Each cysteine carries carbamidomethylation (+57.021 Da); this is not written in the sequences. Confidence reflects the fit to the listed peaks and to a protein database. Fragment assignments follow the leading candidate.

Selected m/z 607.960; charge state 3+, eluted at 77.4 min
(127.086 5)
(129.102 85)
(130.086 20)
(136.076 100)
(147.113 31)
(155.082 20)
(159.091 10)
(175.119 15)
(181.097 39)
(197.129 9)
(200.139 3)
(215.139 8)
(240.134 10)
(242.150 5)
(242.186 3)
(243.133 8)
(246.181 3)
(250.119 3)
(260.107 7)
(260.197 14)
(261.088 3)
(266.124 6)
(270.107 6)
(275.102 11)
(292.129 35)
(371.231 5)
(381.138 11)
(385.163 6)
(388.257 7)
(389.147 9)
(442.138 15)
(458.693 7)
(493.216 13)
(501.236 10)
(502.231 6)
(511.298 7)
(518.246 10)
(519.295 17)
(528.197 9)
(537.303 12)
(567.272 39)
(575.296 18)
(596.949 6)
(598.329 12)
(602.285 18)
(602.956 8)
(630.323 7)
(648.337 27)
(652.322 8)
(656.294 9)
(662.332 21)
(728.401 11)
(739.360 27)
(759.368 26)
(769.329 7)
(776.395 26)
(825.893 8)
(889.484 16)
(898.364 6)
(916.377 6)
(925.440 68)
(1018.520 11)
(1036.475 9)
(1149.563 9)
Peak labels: 147.113 y1 +K, 260.197 y2 +L, 388.257 y3 +Q, 519.295 y4 +M, 648.337 y5 +E, 776.395 y6 +Q, 889.484 y7 +I, 1018.520 y8 +E, 1149.563 y9 +M, 825.893 y13++, 129.102 y1-H2O, 130.086 y1-NH3, 242.186 y2-H2O, 371.231 y3-NH3, 630.323 y5-H2O, 759.368 y6-NH3, 270.107 b2-NH3, 528.197 b4-NH3, 656.294 b5-NH3, 916.377 b7-NH3, 458.693 b7-NH3++, 602.285 prec-NH3+++, 389.147 int QEM, 502.231 int MEIQ
Shortlist:
1. [Carbamyl]-KDEEKMEIQEMQLK - 50%
2. [Carbamyl]-KDEEKMELQEMQLK - 50%
Observed mass: 1820.858 Da

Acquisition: Sample origin: Homo sapiens. Sample conditions: material: saphenous vein tissue; clinical group: varicose vein; extract: 4 M guanidine hydrochloride extract. Fragmentation: HCD.